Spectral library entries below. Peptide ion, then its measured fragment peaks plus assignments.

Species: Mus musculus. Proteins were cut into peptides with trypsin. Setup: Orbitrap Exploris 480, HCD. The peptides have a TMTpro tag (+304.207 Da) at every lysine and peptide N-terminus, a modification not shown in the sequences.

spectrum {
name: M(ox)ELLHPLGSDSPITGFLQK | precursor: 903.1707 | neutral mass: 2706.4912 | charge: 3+
# Mass,Relative intensity,Annotation
110.0718,77,H immonium
120.0812,18,F immonium
136.0759,22,
159.0919,10,
169.0974,8,
175.1193,9,
183.1495,26,int(PL-CO)
211.1444,14,int(PL)
216.0983,6,
230.1705,28,
233.1806,12,
305.2142,30,whole tag
388.2518,10,
388.2880,16,
404.2829,20,
440.7650,13,
451.3205,100,y1
452.2504,8,b1
470.2252,19,int(PLGSD)
472.7642,23,b5^2+
517.2959,12,b2-CH4SO
548.3742,43,
557.2576,9,int(PLGSDS)
562.3533,13,y2-NH3
564.4053,36,
579.3796,33,y2
580.3245,7,
581.2936,15,b2
615.8430,15,
619.3751,26,
630.3799,34,b3-CH4SO
663.4745,20,
672.3857,16,
675.3741,11,
692.4644,27,y3
694.3781,35,b3
707.3737,11,b10^2+
709.8849,9,
712.3752,7,
715.4701,7,
718.8905,9,
721.9194,8,
732.4598,35,
741.8849,8,b11-H2O^2+
743.4644,62,b4-CH4SO
750.8896,9,b11^2+
778.9401,11,
794.5173,9,
807.4627,47,b4
839.5333,14,y4
852.5286,16,
871.0011,7,
880.5230,33,b5-CH4SO
895.5214,29,
896.5627,25,y5
916.5265,10,a5
944.5220,25,b5
961.5479,7,
997.6031,28,y6
1026.5662,10,
1207.7390,16,y8
1285.6957,7,
1294.7738,6,y9
1388.7555,11,
}
How sure: 99%

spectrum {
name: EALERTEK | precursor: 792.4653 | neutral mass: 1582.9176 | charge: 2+
# Mass,Relative intensity,Annotation
110.0719,15,
112.0762,9,
156.0772,13,
175.1194,10,
178.1667,5,
179.1702,8,
230.1707,32,
232.1774,23,
233.1807,37,
233.1870,11,
286.1401,6,
305.2141,38,whole tag
369.1775,5,
376.2516,5,
388.2878,16,
406.2622,23,a1
418.2991,12,
433.2556,6,
433.2739,5,
434.2578,100,b1
450.3170,6,
451.3208,73,y1
477.3004,12,a2
505.2957,84,b2
522.3593,10,
533.2943,5,
562.3336,9,
580.3647,37,y2
590.3854,17,a3
618.3809,60,b3
661.4069,5,
677.4172,5,
681.4133,57,y3
719.4290,14,a4
747.4242,79,b4
764.4504,18,
783.4575,8,prec-H2O^2+
837.5038,49,y4
869.4369,6,
875.5198,13,
903.5149,64,b5
918.4944,6,
948.5360,9,y5-H2O
960.5311,5,
966.5466,32,y5
976.5690,6,a6
986.5515,14,b6-H2O
989.5329,5,
1004.5624,29,b6
1079.6313,20,y6
1105.6106,6,a7
1115.5953,12,b7-H2O
1133.6050,26,b7
1150.6720,27,y7
1151.6123,10,
1190.6077,7,
1279.7094,15,
1351.7471,10,
1354.7522,6,
1404.7709,10,
1405.7675,13,
1421.7892,32,
1422.7842,78,
1428.8002,13,
}
How sure: 90%

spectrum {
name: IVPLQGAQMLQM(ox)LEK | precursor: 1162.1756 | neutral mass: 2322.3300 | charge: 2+
# Mass,Relative intensity,Annotation
101.0715,2,Q immonium
110.0717,2,
183.1494,3,int(PL-CO)
211.1443,2,int(PL)
230.1703,15,
233.1806,4,
257.1247,4,int(QGA)
304.2304,2,
305.2142,22,whole tag
339.2028,8,int(PLQ)
368.1567,3,
388.2877,4,
390.3034,31,a1
417.2958,7,
417.3148,3,
418.2987,100,b1
450.3167,2,
451.3203,28,y1
456.7959,4,
467.2617,4,int(PLQGA)
484.2879,2,
489.3724,11,a2
499.1973,2,
501.2495,2,int(QMLQ)
516.3647,7,
517.3678,89,b2
562.3536,2,y2-H2O
578.2945,2,
580.3636,14,y2
595.3207,7,int(PLQGAQ)
614.4210,3,b3
677.4169,3,
693.4482,13,y3
699.5104,5,a4
726.3612,5,
727.5052,10,b4
776.4854,16,y4-CH4SO
827.5690,2,a5
839.4456,5,
840.4841,5,y4
855.5644,9,b5
886.5345,2,
887.5181,5,
904.5445,10,y5-CH4SO
912.5858,4,b6
967.5036,4,
968.5441,3,y5
983.6226,6,b7
1017.6281,9,y6-CH4SO
1081.6261,3,y6
1111.6825,8,b8
1130.1754,6,prec-CH4SO^2+
1148.6686,6,y7-CH4SO
1242.7223,6,b9
1259.7003,2,
1276.7263,4,y8-CH4SO
1347.7662,2,y9-CH4SO
1355.8048,5,b10
1404.7859,7,y10-CH4SO
1468.7882,2,y10
1483.8673,3,b11
1532.8422,2,y11-CH4SO
1742.9823,10,y13-CH4SO
1806.9799,3,y13
}
How sure: 99%